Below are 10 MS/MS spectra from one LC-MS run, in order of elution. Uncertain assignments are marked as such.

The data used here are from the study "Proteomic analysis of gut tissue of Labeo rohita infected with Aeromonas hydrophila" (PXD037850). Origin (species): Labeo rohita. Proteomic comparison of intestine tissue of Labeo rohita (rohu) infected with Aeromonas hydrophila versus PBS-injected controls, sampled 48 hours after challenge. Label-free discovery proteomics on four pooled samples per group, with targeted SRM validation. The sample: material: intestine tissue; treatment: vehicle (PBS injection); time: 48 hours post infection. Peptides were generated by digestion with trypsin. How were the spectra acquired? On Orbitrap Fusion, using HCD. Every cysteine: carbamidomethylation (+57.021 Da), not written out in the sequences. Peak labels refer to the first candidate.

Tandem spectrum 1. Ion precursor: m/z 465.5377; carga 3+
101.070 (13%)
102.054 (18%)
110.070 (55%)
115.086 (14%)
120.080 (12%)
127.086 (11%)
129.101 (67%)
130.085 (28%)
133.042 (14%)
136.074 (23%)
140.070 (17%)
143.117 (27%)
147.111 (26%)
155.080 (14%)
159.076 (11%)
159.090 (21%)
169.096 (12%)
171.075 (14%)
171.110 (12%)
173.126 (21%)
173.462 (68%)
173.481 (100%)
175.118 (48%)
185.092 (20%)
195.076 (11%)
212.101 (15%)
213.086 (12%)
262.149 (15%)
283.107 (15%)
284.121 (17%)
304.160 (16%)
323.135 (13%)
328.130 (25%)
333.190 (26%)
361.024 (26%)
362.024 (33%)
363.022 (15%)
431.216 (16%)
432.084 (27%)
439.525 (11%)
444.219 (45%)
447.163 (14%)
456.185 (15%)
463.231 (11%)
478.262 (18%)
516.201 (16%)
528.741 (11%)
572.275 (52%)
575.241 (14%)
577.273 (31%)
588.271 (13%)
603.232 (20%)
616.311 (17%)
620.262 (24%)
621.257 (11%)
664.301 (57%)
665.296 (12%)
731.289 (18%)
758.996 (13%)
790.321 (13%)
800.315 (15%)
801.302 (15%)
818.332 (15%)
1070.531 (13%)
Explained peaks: 101.07 (imm. Q), 102.05 (imm. E), 133.04 (imm. C(cam)), 175.12 (y1), 304.16 (y2), 447.16 (y3-NH3), 516.20 (b4), 575.24 (a5), 577.27 (y4), 603.23 (b5), 664.30 (y5), 731.29 (b6), 800.32 (b7-H2O), 801.30 (b7-NH3)
Best match: DDRESQSICER
Confidence: strong, 95%
Other contenders: none
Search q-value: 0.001
Neutral mass: 1393.591 Da

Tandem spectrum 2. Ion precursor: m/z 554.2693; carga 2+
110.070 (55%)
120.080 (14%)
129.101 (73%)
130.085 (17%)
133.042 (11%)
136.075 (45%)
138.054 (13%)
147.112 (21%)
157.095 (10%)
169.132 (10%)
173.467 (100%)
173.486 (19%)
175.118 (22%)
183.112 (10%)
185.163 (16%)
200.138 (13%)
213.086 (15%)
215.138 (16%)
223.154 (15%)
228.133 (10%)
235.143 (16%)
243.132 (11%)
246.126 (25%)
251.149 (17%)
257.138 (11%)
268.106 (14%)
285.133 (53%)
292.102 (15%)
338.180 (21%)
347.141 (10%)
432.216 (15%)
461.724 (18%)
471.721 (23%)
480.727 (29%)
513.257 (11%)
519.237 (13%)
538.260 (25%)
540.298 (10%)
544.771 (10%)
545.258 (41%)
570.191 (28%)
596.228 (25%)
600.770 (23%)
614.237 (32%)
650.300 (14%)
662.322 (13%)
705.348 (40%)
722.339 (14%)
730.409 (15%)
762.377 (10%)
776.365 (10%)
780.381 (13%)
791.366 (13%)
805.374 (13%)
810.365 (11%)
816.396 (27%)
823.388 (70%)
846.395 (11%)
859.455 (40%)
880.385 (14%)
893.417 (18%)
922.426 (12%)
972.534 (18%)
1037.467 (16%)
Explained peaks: none
Best match: unassigned
Neutral mass: 1106.524 Da

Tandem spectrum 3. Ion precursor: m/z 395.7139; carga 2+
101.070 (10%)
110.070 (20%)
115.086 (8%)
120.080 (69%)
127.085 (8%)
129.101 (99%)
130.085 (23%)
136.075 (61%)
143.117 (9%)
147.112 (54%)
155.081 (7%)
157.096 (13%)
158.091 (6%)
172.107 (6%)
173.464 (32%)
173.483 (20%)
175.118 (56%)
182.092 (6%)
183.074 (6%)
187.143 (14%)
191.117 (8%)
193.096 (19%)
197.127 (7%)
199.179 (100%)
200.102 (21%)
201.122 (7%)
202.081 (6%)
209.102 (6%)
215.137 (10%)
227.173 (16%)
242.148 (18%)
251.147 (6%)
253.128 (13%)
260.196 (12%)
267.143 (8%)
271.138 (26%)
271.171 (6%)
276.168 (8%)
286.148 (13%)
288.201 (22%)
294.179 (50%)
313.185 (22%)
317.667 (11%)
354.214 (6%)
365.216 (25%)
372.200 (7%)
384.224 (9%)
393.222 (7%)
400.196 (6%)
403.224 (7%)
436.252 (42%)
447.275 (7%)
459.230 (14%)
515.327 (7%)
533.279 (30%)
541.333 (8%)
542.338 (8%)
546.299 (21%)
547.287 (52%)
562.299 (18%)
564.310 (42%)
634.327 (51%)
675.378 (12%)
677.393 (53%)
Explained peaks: none
Best match: no reliable match
Neutral mass: 789.413 Da

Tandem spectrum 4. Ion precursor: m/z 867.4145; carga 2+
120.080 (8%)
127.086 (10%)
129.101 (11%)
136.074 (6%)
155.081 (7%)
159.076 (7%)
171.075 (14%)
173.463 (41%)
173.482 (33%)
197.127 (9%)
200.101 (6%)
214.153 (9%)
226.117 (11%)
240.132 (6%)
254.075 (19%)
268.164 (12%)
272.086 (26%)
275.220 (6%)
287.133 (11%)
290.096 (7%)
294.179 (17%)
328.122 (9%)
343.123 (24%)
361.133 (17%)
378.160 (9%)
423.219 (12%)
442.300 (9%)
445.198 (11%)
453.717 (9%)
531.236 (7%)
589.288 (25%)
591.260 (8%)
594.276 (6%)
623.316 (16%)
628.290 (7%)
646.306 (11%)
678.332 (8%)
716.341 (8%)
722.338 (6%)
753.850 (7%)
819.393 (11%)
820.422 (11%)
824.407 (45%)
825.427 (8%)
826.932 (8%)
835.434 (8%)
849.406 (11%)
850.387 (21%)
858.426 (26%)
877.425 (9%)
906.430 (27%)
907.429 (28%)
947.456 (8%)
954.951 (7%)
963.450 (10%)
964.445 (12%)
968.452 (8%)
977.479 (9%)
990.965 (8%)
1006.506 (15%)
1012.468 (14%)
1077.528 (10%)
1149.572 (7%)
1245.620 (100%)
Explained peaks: 129.10 (y1-H2O), 240.13 (internal PAA), 272.09 (b3-H2O), 287.13 (internal SAQ), 290.10 (b3), 343.12 (b4-H2O), 361.13 (b4), 623.32 (y13^2), 678.33 (y14-H2O^2), 1006.51 (y10), 1077.53 (y11), 1245.62 (y13)
Best match: DSSAQPAAADTTAAITDK
Confidence: strong, 90%
Other contenders: none
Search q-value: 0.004
Organism: Labeo rohita
Neutral mass: 1732.814 Da

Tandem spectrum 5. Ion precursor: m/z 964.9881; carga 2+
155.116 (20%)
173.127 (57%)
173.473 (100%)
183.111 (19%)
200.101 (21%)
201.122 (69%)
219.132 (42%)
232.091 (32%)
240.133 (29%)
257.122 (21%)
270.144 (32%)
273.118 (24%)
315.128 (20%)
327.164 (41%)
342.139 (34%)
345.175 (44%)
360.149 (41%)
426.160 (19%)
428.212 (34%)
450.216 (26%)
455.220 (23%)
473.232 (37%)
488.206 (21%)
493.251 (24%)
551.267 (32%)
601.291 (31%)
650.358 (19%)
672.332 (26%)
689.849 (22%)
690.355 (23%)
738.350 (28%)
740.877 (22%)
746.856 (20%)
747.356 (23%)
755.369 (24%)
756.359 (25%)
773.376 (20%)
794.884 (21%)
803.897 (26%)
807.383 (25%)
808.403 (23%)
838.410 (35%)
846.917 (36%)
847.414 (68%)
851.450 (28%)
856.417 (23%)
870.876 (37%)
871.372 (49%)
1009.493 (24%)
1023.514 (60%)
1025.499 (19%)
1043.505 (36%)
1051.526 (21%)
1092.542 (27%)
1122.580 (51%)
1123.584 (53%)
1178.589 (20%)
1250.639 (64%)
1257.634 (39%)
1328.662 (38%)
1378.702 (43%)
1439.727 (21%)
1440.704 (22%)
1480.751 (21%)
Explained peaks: none
Best match: unknown
Neutral mass: 1927.962 Da

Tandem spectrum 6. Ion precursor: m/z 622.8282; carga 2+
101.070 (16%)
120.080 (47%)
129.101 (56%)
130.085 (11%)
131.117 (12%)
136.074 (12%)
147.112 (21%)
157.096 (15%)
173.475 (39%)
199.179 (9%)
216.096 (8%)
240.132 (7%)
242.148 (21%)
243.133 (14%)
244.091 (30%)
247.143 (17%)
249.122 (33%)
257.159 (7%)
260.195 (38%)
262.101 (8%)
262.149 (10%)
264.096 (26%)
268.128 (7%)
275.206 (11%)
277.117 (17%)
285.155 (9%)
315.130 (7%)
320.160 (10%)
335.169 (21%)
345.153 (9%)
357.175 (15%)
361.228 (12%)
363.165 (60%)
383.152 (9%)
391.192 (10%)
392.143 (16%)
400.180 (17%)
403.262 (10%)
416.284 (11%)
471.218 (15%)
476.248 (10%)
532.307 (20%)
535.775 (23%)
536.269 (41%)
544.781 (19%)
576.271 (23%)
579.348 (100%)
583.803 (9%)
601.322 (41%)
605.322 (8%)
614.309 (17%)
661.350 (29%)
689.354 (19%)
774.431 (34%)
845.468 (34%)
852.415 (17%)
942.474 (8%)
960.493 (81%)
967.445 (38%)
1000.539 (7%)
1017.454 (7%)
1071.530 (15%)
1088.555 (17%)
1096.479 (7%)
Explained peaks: none
Best match: unidentified
Neutral mass: 1243.642 Da
Seems to contain ions of: FEDYLNAESR/2 at m/z 622.28, with 262.15 (y2), 277.12 (b2), 391.19 (y3), 392.14 (b3), 576.27 (y5), 689.35 (y6), 852.42 (y7), 967.45 (y8)

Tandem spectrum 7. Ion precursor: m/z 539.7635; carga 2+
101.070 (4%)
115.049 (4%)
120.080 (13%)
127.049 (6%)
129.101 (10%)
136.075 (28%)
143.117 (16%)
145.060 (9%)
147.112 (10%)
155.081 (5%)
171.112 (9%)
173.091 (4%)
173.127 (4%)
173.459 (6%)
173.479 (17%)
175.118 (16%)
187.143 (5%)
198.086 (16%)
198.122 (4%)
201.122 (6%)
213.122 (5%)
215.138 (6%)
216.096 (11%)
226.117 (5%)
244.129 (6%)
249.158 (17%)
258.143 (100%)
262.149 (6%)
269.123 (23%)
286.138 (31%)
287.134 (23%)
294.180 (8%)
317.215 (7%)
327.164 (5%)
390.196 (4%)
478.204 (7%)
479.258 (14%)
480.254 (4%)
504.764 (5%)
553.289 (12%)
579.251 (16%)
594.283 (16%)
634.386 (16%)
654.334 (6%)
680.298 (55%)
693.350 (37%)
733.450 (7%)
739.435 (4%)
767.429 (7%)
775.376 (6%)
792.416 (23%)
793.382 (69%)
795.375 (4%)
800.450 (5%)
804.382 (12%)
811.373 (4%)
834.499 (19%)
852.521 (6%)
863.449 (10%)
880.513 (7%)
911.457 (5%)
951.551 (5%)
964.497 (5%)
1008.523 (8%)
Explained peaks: 120.08 (imm. F), 129.10 (y1-H2O), 143.12 (a2), 147.11 (y1), 171.11 (b2), 258.14 (a3), 286.14 (b3), 294.18 (y2), 680.30 (y5), 775.38 (y6-H2O), 793.38 (y6)
Best match: VADLEPCFK
Confidence: very weak, 30%
Other contenders: none
Neutral mass: 1077.512 Da
Probably co-isolated: SGVTVFAVGIK/2 at m/z 539.32, with 145.06 (b2), 244.13 (b3), 317.22 (y3), 634.39 (y6), 733.45 (y7), 834.50 (y8)

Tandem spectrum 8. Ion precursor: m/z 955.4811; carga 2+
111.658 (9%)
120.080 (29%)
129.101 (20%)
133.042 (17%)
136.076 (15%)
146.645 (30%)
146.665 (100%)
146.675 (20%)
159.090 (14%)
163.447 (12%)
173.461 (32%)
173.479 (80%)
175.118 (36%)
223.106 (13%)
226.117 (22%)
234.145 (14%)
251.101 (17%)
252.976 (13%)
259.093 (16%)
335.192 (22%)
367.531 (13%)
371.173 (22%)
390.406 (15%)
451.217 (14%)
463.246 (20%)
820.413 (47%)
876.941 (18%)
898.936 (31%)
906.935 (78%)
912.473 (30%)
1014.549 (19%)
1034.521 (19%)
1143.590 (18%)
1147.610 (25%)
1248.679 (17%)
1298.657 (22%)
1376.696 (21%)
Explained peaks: 129.10 (y1-H2O), 133.04 (imm. C(cam)), 136.08 (imm. Y), 234.15 (y2), 335.19 (y3), 371.17 (b3), 463.25 (y4), 898.94 (y16^2), 1034.52 (y9), 1147.61 (y10), 1248.68 (y11), 1376.70 (y13)
Best match: LPCYGATLELTDIQTSK
Confidence: very strong, 98%
Other contenders: none
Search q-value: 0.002
Neutral mass: 1908.948 Da

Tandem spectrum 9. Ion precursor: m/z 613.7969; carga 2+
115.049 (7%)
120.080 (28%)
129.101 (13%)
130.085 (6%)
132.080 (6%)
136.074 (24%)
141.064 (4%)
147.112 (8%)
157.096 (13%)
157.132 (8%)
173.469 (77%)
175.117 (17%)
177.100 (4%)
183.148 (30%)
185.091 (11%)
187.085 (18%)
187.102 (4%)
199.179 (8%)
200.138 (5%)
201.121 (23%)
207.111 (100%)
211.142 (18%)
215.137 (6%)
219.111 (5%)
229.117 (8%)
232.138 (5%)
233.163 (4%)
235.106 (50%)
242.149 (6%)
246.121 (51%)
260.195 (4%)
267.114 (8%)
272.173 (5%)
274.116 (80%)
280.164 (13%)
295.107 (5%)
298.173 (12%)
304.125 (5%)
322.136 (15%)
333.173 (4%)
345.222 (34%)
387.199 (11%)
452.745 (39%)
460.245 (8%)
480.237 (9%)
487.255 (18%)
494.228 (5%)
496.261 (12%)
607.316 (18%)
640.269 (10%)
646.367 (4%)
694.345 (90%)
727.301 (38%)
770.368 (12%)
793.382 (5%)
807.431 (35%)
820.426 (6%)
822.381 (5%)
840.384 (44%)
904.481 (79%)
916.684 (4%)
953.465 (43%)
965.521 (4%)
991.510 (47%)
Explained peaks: 175.12 (y1), 246.12 (a2), 274.12 (b2), 387.20 (b3), 496.26 (y4), 822.38 (y7-H2O), 840.38 (y7), 953.47 (y8)
Best match: WSLQSEPHSR
Confidence: very weak, 30%
Other contenders: none
Neutral mass: 1225.579 Da

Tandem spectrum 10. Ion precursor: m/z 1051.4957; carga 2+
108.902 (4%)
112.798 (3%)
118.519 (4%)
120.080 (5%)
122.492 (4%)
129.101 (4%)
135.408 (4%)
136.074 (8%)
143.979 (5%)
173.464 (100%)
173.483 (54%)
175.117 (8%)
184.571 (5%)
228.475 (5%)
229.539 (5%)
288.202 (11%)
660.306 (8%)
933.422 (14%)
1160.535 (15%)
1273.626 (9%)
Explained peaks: 175.12 (y1), 288.20 (y2), 933.42 (y8), 1160.54 (y10), 1273.63 (y11)
Best match: AQDVDNWLNIDENTADIR
Confidence: strong, 90%
Other contenders: none
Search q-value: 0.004
Organism: Labeo rohita
Neutral mass: 2100.977 Da